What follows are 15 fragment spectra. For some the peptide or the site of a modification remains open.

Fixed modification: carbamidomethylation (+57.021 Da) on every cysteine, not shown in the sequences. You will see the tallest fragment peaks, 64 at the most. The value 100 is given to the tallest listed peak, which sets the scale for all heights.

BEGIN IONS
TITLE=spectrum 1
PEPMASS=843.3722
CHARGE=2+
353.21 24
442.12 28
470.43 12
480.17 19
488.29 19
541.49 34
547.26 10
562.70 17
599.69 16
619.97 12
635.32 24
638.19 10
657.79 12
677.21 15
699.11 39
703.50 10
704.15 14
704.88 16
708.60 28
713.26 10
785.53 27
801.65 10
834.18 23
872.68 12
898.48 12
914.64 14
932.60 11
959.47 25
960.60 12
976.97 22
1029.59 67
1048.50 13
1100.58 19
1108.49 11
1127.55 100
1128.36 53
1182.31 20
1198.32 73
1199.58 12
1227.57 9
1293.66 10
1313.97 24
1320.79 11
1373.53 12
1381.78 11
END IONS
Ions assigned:
* 547.26 = y5
* 959.47 = y9
* 480.17 = y9(2+)
* 1127.55 = y11
* 488.29 = b5
* 703.50 = y7-H3PO4
* 932.60 = y10-H3PO4
* 1029.59 = y11-H3PO4
* 1100.58 = y12-H3PO4
* 708.60 = y15-H3PO4(2+)
* 470.43 = b5-H2O
* 1227.57 = b14-H3PO4
* 960.60 = y9 13C
* 1128.36 = y11 13C
Proposed peptide: TATVDAPASASS[Phospho]EGSVR
Conf.: 0.45
Runners-up: TATVDAPASAS[Phospho]SEGSVR (0.35); TATVDAPASASSEGS[Phospho]VR (0.10); TATVDAPAS[Phospho]ASSEGSVR (0.05)
Positional isomers that this scan does not fully resolve.

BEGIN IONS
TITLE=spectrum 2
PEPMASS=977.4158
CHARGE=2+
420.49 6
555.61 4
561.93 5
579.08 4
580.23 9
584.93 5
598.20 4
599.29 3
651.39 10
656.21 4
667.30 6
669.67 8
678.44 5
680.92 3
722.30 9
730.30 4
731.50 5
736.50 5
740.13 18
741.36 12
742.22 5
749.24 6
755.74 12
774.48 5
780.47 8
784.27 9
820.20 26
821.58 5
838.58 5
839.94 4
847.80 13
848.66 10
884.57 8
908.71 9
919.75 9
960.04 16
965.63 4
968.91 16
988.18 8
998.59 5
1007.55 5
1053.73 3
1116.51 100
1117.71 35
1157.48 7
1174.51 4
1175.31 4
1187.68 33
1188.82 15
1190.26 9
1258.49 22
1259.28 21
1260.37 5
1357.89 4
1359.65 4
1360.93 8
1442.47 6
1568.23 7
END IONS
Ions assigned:
* 580.23 = y4
* 667.30 = y5
* 780.47 = y6
* 1116.51 = y10
* 1187.68 = y11
* 1258.49 = y12
* 1359.65 = y13
* 847.80 = y16(2+)
* 1174.51 = b13
* 598.20 = b7-H3PO4
* 749.24 = b8-H2O
* 740.13 = b9-H3PO4
* 820.20 = b9-H2O
* 1188.82 = y11 13C
Proposed peptide: GSDS[Phospho]PATAAPAPALSEM[Oxidation]ER
Conf.: 0.95
Runners-up: n/a
Precursor mass error: -0.8 ppm; Bonds covered: 8 of 18

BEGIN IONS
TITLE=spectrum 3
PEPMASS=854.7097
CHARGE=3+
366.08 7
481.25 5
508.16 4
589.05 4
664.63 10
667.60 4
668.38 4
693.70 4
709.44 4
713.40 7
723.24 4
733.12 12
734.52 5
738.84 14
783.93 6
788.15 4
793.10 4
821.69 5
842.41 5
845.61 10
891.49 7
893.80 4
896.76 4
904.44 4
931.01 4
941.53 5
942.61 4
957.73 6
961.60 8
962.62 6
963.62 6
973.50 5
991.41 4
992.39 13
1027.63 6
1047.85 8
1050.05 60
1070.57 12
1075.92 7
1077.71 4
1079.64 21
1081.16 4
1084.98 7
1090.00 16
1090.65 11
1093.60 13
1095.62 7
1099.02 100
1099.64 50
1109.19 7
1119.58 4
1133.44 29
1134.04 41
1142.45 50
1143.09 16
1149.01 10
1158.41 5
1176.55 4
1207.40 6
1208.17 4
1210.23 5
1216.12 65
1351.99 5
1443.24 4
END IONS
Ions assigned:
* 366.08 = y3
* 991.41 = y8
* 1119.58 = y9
* 1079.64 = y19(2+)
* 1176.55 = b10
* 992.39 = b17(2+)
* 1099.02 = b19(2+)
* 1142.45 = b20(2+)
* 1216.12 = b21(2+)
* 1070.57 = y19-H2O(2+)
* 1158.41 = b10-H2O
* 1090.00 = b19-H2O(2+)
* 1093.60 = b20-H3PO4(2+)
* 1133.44 = b20-H2O(2+)
Proposed peptide: YQLPDETEEAGPLKS[Phospho]EDDVSFL
Conf.: 0.90
Runners-up: n/a
Precursor mass error: -1.0 ppm; Bonds covered: 8 of 21

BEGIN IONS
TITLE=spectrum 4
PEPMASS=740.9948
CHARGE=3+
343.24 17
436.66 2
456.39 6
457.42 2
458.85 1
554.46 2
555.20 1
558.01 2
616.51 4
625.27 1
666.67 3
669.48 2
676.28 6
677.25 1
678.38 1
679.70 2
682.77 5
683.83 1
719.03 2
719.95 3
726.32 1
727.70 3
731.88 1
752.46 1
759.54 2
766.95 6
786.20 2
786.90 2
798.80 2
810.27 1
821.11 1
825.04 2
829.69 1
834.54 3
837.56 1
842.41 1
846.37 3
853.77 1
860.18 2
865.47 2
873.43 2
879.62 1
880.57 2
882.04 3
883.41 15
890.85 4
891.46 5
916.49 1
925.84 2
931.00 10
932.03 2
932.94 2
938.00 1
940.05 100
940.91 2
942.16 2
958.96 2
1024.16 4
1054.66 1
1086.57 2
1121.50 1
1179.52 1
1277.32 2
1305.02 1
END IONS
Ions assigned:
* 343.24 = y3
* 456.39 = y4
* 436.66 = y8(2+)
* 883.41 = b17(2+)
* 940.05 = b18(2+)
* 682.77 = b14-H3PO4(2+)
* 825.04 = b16-H2O(2+)
* 834.54 = b17-H3PO4(2+)
* 890.85 = b18-H3PO4(2+)
* 931.00 = b18-H2O(2+)
* 457.42 = y4 13C
Proposed peptide: T[Phospho]NTQTSNT[Phospho]GGGLGLGM[Oxidation]VLPAR
Conf.: 0.15
Runners-up: T[Phospho]NTQTS[Phospho]NTGGGLGLGM[Oxidation]VLPAR (0.10); TNT[Phospho]QTSNT[Phospho]GGGLGLGM[Oxidation]VLPAR (0.10); TNTQTS[Phospho]NT[Phospho]GGGLGLGM[Oxidation]VLPAR (0.10)
Positional isomers that this scan does not fully resolve.

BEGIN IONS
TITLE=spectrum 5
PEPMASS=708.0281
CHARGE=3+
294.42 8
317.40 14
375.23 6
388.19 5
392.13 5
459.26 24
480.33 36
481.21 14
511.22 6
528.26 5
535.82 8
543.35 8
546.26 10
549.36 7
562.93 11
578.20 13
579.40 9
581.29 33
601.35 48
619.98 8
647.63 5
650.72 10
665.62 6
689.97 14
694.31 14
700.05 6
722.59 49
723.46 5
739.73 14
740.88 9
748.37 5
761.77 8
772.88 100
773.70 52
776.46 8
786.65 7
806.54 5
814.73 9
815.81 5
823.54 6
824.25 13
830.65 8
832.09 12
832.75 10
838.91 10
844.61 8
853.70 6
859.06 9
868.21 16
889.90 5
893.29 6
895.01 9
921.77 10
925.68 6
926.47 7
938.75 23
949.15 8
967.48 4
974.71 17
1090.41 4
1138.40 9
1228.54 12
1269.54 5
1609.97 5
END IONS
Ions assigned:
* 317.40 = y3
* 388.19 = y4
* 459.26 = y5
* 601.35 = y7
* 722.59 = y15(2+)
* 772.88 = y16(2+)
* 578.20 = b5
* 776.46 = b7
* 761.77 = b14(2+)
* 832.75 = b16(2+)
* 868.21 = b17(2+)
* 938.75 = b19(2+)
* 974.71 = b20(2+)
* 480.33 = b5-H3PO4
* 581.29 = b6-H3PO4
* 823.54 = b16-H2O(2+)
* 859.06 = b17-H2O(2+)
* 889.90 = b19-H3PO4(2+)
* 925.68 = b20-H3PO4(2+)
* 481.21 = b5-H3PO4 13C
Proposed peptide: AS[Phospho]LLLTPSQLMQSAAAAAAAR
Conf.: 0.75
Runners-up: ASLLLTPSQLMQS[Phospho]AAAAAAAR (0.15)
Positional isomers that this scan does not fully resolve.

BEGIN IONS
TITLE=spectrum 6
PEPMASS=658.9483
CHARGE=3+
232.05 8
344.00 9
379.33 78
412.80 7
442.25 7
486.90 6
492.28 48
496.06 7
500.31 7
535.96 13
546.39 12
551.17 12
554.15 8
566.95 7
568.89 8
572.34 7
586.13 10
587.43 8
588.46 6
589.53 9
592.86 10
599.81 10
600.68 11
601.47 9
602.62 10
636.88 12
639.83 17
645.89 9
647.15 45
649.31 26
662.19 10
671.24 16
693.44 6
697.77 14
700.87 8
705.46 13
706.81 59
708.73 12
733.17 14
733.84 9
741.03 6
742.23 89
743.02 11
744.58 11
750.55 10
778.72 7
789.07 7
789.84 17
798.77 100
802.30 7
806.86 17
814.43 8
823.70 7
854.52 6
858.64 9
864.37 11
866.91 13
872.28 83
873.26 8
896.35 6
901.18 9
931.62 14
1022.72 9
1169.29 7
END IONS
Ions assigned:
* 232.05 = y2
* 379.33 = y3
* 492.28 = y4
* 705.46 = y7
* 802.30 = y15(2+)
* 1169.29 = b10
* 671.24 = b12(2+)
* 706.81 = b13(2+)
* 798.77 = b15(2+)
* 872.28 = b16(2+)
* 901.18 = b17(2+)
* 546.39 = y5-NH3
* 789.84 = b15-H2O(2+)
* 823.70 = b16-H3PO4(2+)
* 742.23 = b14(2+) or b7-H3PO4
Proposed peptide: EELGS[Phospho]DEEAETAAALFGR
Conf.: 0.90
Runners-up: n/a
Precursor mass error: -1.3 ppm; Bonds covered: 9 of 17

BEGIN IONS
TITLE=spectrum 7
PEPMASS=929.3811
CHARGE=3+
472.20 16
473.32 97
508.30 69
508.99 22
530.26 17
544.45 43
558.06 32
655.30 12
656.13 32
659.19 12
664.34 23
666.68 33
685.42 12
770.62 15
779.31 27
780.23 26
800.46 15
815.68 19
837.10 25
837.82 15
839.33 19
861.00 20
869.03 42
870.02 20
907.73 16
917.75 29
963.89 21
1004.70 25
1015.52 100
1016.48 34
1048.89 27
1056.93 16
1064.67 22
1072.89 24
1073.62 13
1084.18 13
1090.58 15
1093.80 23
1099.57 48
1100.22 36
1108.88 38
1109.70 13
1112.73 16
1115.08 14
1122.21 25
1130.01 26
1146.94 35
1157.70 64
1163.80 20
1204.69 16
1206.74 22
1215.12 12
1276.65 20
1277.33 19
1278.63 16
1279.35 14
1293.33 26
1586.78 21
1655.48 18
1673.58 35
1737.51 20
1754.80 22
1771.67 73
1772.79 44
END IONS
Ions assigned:
* 473.32 = y5
* 544.45 = y6
* 1015.52 = y10
* 508.30 = y10(2+)
* 656.13 = b5
* 779.31 = b13(2+)
* 837.10 = b14(2+)
* 1771.67 = b15
* 1048.89 = b18(2+)
* 1122.21 = b19(2+)
* 1157.70 = b20(2+)
* 1072.89 = b19-H3PO4(2+)
* 1108.88 = b20-H3PO4(2+)
* 558.06 = y11(2+) or b5-H3PO4
* 1016.48 = y10 13C
* 1772.79 = b15 13C
Proposed peptide: [Acetyl]-SS[Phospho]EDDDLNSEDLDDVPLNFAPSGGR
Conf.: 0.30
Runners-up: [Acetyl]-S[Phospho]SEDDDLNSEDLDDVPLNFAPSGGR (0.20); [Acetyl]-SSEDDDLNS[Phospho]EDLDDVPLNFAPSGGR (0.10)
Positional isomers that this scan does not fully resolve.

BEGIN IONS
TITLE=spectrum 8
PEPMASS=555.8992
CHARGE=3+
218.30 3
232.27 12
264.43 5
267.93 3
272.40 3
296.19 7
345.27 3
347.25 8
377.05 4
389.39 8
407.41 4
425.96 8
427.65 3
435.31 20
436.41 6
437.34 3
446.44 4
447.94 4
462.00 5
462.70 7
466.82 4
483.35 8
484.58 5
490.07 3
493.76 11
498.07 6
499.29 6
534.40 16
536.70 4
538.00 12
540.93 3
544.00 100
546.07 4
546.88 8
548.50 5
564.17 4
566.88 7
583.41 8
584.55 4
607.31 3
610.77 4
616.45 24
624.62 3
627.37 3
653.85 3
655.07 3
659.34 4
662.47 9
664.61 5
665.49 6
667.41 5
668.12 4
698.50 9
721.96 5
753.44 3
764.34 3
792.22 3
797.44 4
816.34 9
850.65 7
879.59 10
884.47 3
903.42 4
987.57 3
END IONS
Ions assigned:
* 435.31 = y3
* 534.40 = y4
* 662.47 = y5
* 850.65 = y7
* 816.34 = b7
* 903.42 = b8
* 616.45 = b11(2+)
* 493.76 = b9-H2O(2+)
* 436.41 = y3 13C
Proposed peptide: M[Oxidation]S[Phospho]EVGSESTQVPYR
Conf.: 0.40
Runners-up: M[Oxidation]SEVGS[Phospho]ESTQVPYR (0.40); M[Oxidation]SEVGSES[Phospho]TQVPYR (0.05)
Positional isomers that this scan does not fully resolve.

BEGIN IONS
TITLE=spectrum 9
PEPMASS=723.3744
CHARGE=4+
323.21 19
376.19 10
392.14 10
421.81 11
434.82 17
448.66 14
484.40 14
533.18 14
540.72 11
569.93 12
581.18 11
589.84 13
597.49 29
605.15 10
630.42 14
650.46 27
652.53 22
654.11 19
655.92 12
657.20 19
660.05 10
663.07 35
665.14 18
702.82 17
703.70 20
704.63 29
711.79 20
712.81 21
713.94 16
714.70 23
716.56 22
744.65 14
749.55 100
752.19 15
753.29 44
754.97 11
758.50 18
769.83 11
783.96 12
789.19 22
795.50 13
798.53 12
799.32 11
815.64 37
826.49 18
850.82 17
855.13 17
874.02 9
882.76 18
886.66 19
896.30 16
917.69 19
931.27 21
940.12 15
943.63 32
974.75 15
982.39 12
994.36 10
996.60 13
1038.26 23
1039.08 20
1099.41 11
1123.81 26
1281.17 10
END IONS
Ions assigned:
* 716.56 = y8
* 815.64 = y9
* 886.66 = y10
* 943.63 = y11
* 654.11 = b12(2+)
* 789.19 = b15(2+)
* 931.27 = b19(2+)
* 974.75 = b20(2+)
* 1123.81 = b24(2+)
* 798.53 = y9-NH3
* 484.40 = b10-H3PO4(2+)
* 605.15 = b12-H3PO4(2+)
* 704.63 = b14-H3PO4(2+)
* 753.29 = b14(2+) or b7
Proposed peptide: RTAS[Phospho]TVGQLALQQAAAAAASGAVAPATASAK
Conf.: 0.45
Runners-up: RTAST[Phospho]VGQLALQQAAAAAASGAVAPATASAK (0.25); RT[Phospho]ASTVGQLALQQAAAAAASGAVAPATASAK (0.25)
Positional isomers that this scan does not fully resolve.

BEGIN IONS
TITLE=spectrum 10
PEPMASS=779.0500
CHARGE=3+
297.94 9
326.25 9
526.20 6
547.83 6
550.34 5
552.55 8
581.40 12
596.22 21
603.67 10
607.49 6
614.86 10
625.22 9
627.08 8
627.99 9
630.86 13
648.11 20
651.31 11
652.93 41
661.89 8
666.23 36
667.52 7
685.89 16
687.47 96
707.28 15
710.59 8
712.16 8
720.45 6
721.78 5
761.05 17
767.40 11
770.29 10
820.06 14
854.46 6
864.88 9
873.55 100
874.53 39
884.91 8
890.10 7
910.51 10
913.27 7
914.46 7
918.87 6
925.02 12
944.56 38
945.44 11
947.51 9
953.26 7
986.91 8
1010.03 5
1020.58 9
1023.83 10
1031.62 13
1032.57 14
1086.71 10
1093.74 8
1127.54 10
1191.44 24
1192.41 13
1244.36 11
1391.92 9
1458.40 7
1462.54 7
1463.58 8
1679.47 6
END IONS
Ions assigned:
* 550.34 = y4
* 873.55 = y7
* 944.56 = y8
* 1031.62 = y9
* 864.88 = y17(2+)
* 607.49 = b6
* 1191.44 = b13
* 596.22 = b13(2+)
* 652.93 = b14(2+)
* 1462.54 = b16
* 1023.83 = b21(2+)
* 627.99 = y12-H2O(2+)
* 651.31 = b8-H3PO4
* 1093.74 = b13-H3PO4
* 687.47 = b15-H2O(2+)
* 874.53 = y7 13C
* 945.44 = y8 13C
* 1192.41 = b13 13C
Proposed peptide: LPSS[Phospho]AAAAQDAGALSAPLLM[Oxidation]LDR
Conf.: 0.50
Runners-up: LPS[Phospho]SAAAAQDAGALSAPLLM[Oxidation]LDR (0.40)
Positional isomers that this scan does not fully resolve.

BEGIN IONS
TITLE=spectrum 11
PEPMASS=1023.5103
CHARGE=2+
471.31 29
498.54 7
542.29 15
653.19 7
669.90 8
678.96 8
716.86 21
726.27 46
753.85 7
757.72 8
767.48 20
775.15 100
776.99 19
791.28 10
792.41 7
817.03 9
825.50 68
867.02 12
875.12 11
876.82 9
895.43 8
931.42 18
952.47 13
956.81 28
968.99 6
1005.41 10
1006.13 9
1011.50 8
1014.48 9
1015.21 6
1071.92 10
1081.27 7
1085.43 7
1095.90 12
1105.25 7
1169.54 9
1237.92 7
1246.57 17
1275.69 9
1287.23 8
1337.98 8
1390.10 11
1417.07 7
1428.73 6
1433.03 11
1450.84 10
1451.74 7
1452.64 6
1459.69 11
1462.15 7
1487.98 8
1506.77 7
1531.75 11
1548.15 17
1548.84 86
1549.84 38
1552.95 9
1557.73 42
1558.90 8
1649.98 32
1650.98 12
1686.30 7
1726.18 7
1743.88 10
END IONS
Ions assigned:
* 471.31 = y5
* 542.29 = y6
* 757.72 = y9
* 1548.84 = y16
* 775.15 = y16(2+)
* 1649.98 = y17
* 825.50 = y17(2+)
* 875.12 = y18(2+)
* 931.42 = y19(2+)
* 498.54 = b5
* 1743.88 = b18
* 1450.84 = y16-H3PO4
* 1531.75 = y16-NH3
* 1557.73 = b16-H2O
* 726.27 = y15(2+) or y16-H3PO4(2+)
* 1014.48 = p-H2O(2+)
* 1549.84 = y16 13C
* 1558.90 = b16-H2O 13C
Proposed peptide: ALLVTPPEATS[Phospho]ESGAAPAGVK
Conf.: 0.50
Runners-up: ALLVTPPEAT[Phospho]SESGAAPAGVK (0.40); ALLVTPPEATSES[Phospho]GAAPAGVK (0.05)
Positional isomers that this scan does not fully resolve.

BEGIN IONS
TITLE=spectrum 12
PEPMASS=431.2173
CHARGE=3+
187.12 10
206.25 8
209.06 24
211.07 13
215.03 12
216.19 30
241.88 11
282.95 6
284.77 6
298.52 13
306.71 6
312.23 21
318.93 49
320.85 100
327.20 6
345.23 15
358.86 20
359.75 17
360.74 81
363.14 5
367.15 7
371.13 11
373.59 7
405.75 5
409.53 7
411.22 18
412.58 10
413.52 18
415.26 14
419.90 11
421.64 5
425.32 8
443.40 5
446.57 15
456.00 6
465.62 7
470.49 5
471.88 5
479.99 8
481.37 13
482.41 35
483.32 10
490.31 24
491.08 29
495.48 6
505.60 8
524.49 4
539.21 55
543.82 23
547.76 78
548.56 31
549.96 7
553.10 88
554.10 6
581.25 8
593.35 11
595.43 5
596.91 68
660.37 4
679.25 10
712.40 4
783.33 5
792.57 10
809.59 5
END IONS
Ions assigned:
* 312.23 = y2
* 411.22 = y3
* 482.41 = y4
* 241.88 = y4(2+)
* 595.43 = y5
* 809.59 = y7
* 539.21 = y9(2+)
* 596.91 = y10(2+)
* 215.03 = b2
* 491.08 = b9(2+)
* 547.76 = y10-H3PO4(2+)
* 712.40 = b7-H3PO4
* 187.12 = a2
* 298.52 = y5(2+) or b5(2+)
* 425.32 = p-H2O(3+)
Proposed peptide: VDST[Phospho]LTLAVHR
Conf.: 0.70
Runners-up: VDS[Phospho]TLTLAVHR (0.25)
Positional isomers that this scan does not fully resolve.

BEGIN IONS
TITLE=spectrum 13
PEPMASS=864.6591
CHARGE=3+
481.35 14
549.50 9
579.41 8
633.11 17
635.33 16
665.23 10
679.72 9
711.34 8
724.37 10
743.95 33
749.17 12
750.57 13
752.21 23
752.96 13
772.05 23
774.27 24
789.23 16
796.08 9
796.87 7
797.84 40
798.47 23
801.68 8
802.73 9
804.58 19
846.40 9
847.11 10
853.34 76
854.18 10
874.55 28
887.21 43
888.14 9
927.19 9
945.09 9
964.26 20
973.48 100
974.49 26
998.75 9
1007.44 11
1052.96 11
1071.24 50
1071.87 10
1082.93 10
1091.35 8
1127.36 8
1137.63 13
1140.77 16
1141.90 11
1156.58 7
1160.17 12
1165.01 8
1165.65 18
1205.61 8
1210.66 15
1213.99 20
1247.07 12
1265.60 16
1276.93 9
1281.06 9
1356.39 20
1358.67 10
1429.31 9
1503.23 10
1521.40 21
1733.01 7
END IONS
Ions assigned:
* 772.05 = y6
* 887.21 = y7
* 1521.40 = y12
* 579.41 = b6
* 1071.24 = b10
* 853.34 = b15(2+)
* 1082.93 = b19(2+)
* 1140.77 = b20(2+)
* 1213.99 = b21(2+)
* 801.68 = y13-H2O(2+)
* 711.34 = b8-H3PO4
* 973.48 = b10-H3PO4
* 633.11 = b12-H3PO4(2+)
* 804.58 = b15-H3PO4(2+)
* 1091.35 = b20-H3PO4(2+)
* 1165.01 = b21-H3PO4(2+)
* 888.14 = y7 13C
* 974.49 = b10-H3PO4 13C
Proposed peptide: GLS[Phospho]AGLDDYVYEDNLDNDDDFM[Oxidation]
Conf.: 0.90
Runners-up: n/a
Precursor mass error: -0.6 ppm; Bonds covered: 7 of 21

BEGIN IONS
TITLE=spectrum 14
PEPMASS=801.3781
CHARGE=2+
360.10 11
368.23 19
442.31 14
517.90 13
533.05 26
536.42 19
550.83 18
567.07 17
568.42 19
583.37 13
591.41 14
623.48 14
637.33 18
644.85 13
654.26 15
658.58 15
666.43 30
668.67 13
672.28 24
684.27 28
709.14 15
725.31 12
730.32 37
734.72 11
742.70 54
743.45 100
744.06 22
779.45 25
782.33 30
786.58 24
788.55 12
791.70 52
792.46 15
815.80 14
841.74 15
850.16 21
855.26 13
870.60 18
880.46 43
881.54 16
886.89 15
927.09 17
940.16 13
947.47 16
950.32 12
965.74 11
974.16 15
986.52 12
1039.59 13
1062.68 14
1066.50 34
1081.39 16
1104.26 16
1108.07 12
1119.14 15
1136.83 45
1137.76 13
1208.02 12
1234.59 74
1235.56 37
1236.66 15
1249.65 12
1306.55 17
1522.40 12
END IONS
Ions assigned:
* 442.31 = y4
* 1066.50 = y9
* 1234.59 = y11
* 368.23 = b4
* 536.42 = b6
* 743.45 = y7-H3PO4
* 1039.59 = y10-H3PO4
* 1136.83 = y11-H3PO4
* 1137.76 = y11-H3PO4 13C
* 1235.56 = y11 13C
Proposed peptide: APQAPAPQMTS[Phospho]PLGR
Conf.: 0.90
Runners-up: APQAPAPQMT[Phospho]SPLGR (0.10)
Positional isomers that this scan does not fully resolve.
Precursor mass error: -1.0 ppm; Bonds covered: 3 of 14

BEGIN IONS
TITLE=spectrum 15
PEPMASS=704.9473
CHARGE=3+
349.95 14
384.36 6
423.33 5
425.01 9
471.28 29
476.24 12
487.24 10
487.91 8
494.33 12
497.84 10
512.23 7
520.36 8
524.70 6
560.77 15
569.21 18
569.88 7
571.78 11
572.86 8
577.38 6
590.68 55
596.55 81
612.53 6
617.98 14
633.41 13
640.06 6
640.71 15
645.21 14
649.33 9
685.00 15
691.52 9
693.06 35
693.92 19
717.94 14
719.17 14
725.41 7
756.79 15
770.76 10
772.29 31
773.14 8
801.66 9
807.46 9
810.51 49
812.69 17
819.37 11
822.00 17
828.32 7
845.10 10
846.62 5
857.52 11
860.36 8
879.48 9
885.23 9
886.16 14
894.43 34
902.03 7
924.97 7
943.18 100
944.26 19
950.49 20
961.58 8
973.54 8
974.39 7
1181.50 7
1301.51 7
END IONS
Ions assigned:
* 476.24 = y4
* 886.16 = y6
* 973.54 = y7
* 487.24 = y7(2+)
* 560.77 = y8(2+)
* 717.94 = y11(2+)
* 810.51 = y13(2+)
* 894.43 = y15(2+)
* 943.18 = y16(2+)
* 423.33 = b4
* 494.33 = b5
* 807.46 = b8
* 819.37 = b14(2+)
* 569.21 = y9-H3PO4(2+)
* 950.49 = y17-H3PO4(2+)
* 770.76 = b14-H3PO4(2+)
Proposed peptide: DLPPAGQQADM[Oxidation]SS[Phospho]Y[Phospho]VTTR
Conf.: 0.35
Runners-up: DLPPAGQQADM[Oxidation]SS[Phospho]YVTT[Phospho]R (0.15); DLPPAGQQADM[Oxidation]S[Phospho]SY[Phospho]VTTR (0.15); DLPPAGQQADM[Oxidation]SS[Phospho]YVT[Phospho]TR (0.10)
Positional isomers that this scan does not fully resolve.

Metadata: Proteins were subjected to digestion with trypsin. The instrument in this experiment was LTQ Orbitrap. Expect fragment mass errors of up to 0.5 m/z.